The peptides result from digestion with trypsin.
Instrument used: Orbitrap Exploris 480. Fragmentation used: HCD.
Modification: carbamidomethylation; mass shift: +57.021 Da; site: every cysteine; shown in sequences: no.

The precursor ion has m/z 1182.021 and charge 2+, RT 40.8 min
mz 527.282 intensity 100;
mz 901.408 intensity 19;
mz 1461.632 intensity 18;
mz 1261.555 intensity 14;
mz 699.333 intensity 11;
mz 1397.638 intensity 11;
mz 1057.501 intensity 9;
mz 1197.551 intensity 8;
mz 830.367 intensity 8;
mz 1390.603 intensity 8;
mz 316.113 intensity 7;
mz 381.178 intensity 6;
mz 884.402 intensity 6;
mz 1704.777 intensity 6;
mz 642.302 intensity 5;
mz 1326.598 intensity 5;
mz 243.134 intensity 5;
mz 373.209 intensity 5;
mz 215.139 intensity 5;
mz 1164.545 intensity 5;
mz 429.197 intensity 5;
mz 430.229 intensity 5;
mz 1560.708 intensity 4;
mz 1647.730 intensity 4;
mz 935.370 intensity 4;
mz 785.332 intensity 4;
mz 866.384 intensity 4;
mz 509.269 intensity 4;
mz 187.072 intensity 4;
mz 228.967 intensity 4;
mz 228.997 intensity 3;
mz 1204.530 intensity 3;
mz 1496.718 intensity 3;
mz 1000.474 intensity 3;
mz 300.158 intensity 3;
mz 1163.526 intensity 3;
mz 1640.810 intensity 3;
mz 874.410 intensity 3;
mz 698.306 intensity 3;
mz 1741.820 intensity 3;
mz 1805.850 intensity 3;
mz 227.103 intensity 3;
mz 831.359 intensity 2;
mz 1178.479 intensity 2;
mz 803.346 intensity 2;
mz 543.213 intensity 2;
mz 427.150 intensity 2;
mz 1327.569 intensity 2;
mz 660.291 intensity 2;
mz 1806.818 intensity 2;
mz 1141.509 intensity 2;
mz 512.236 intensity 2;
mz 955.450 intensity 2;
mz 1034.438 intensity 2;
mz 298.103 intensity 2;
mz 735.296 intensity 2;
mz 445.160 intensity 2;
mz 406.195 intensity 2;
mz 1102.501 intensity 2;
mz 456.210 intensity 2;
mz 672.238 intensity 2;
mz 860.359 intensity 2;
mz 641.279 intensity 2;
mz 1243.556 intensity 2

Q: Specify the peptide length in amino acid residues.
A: 24 residues long.

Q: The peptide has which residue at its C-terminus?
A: K = lysine.

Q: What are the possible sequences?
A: LEGEETGSVAEGM[+15.9949]GVAMGDPGPEK
Confidence: confident
Competing matches: none

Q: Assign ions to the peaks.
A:
ion	m/z
y3	373.209
y4	430.229
y5	527.282
y6	642.302
y7	699.333
y8	830.367
y9	901.408
y10	1000.474
y11	1057.501
y12	1204.530
y13	1261.555
y14	1390.603
y15	1461.632
y16	1560.708
y17	1647.730
y18	1704.777
b2	243.134
b3	300.158
b4	429.197
b8	803.346
b11	1102.501
y5-H2O	509.269
y13-CH4SO	1197.551
y13-H2O	1243.556
y14-CH4SO	1326.598
y15-CH4SO	1397.638
b6-H2O	641.279
b7-H2O	698.306
b8-H2O	785.332
b9-H2O	884.402
b10-H2O	955.450
b12-H2O	1141.509
a2	215.139
int EG	187.072
int PE	227.103
int EGE-H2O	298.103
int EGE	316.113
int PGPE	381.178
int EGEE	445.160

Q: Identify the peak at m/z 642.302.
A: At m/z 642.302: y6, corresponding to the last 6 residues (DPGPEK), charge 1+.

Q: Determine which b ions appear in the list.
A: b2, b3, b4, b8 and b11.

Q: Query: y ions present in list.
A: y3, y4, y5, y6, y7, y8, y9, y10, y11, y12, y13, y14, y15, y16, y17 and y18.